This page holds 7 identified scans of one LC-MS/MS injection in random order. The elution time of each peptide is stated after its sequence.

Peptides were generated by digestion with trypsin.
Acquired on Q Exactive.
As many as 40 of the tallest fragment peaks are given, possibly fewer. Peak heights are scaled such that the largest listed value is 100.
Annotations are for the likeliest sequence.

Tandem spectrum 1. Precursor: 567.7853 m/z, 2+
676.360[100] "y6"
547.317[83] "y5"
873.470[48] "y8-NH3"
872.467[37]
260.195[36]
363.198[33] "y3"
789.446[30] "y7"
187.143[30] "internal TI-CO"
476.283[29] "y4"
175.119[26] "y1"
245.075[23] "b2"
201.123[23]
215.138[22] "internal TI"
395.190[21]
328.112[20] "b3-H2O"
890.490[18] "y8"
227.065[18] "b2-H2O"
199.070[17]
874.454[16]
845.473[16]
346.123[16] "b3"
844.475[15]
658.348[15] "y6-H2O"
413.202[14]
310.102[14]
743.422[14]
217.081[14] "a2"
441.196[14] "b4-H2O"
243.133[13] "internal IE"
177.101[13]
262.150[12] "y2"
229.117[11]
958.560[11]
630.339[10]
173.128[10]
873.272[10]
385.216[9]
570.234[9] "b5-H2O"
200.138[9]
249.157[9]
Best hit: EDTIEALTSR
P(correct): 99%
Lower-ranked matches: none in contention
tR = 79.5 min

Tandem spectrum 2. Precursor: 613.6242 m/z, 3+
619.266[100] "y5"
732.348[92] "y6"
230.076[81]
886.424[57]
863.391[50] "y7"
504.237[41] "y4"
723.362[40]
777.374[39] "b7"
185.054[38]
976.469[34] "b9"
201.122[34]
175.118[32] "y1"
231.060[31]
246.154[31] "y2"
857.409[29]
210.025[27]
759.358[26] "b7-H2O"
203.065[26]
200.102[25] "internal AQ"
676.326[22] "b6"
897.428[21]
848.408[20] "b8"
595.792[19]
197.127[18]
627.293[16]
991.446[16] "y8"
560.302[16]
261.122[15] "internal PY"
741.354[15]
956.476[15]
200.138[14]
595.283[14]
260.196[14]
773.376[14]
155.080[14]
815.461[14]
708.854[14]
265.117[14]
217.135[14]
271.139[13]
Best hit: KPYSEATAQMIDEEAR
P(correct): 99%
Lower-ranked matches: none in contention
tR = 65.8 min

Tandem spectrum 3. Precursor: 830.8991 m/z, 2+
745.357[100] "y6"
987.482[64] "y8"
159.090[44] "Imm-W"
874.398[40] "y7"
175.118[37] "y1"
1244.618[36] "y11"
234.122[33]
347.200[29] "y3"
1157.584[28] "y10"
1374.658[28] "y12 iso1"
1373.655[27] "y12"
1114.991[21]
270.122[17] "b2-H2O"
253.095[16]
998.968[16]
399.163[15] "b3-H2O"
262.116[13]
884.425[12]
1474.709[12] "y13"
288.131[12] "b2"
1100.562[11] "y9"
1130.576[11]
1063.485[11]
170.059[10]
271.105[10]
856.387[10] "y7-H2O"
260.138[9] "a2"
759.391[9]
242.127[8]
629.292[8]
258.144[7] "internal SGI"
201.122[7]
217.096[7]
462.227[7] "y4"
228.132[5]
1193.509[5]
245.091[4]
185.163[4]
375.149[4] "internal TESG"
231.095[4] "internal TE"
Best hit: WTESGILEPWDTAR
P(correct): 99%
Lower-ranked matches: none in contention
tR = 116.4 min

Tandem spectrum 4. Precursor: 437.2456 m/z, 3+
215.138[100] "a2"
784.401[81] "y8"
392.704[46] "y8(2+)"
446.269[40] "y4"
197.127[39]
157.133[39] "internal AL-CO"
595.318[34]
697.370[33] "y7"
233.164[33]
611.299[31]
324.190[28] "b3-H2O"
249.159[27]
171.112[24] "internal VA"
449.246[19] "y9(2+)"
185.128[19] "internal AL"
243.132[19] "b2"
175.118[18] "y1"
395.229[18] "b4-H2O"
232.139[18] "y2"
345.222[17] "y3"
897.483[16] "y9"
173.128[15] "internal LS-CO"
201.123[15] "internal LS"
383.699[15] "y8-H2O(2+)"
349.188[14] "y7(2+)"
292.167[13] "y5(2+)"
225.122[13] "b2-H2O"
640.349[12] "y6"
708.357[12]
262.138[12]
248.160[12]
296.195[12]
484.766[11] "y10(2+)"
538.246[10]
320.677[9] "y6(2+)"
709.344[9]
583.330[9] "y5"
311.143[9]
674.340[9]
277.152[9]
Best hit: EIVALSGGHTLGR
P(correct): 99%
Lower-ranked matches: none in contention
tR = 63.8 min

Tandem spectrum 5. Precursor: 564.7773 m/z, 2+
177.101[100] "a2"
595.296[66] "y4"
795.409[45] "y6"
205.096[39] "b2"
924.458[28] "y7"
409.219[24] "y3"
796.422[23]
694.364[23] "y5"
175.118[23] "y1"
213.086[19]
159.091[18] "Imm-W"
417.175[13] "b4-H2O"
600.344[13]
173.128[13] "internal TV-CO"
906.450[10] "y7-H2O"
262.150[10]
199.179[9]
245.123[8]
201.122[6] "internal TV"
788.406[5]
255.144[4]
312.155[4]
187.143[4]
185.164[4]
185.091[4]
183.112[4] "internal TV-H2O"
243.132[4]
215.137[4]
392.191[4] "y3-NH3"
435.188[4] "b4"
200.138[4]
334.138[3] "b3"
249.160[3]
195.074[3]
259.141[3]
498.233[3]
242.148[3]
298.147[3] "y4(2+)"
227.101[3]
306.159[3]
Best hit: GFETVWYAR
P(correct): 99%
Lower-ranked matches: none in contention
tR = 112.5 min

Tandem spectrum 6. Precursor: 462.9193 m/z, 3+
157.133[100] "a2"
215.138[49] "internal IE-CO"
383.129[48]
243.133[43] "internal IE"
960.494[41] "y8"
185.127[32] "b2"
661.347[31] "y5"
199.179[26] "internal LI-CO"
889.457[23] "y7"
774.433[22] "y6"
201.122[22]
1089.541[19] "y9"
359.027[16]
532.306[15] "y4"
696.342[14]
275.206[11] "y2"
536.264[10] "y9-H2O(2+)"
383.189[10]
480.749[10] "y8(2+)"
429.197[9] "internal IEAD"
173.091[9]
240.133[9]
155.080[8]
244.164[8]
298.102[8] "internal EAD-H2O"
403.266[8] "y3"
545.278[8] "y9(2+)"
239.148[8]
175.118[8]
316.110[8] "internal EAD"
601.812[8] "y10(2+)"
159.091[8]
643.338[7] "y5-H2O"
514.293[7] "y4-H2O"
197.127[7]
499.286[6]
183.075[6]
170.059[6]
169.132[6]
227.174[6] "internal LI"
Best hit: ALIEADIEEQKK
P(correct): 99%
Lower-ranked matches: none in contention
tR = 57.7 min

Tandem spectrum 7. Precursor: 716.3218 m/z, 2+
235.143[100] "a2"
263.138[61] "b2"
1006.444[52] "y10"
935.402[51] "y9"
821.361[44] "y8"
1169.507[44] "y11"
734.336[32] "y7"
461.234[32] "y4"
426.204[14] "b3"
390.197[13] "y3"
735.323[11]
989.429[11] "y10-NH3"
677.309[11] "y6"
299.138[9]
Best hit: VYYANSGSEANEK
P(correct): 99%
Lower-ranked matches: none in contention
tR = 27.5 min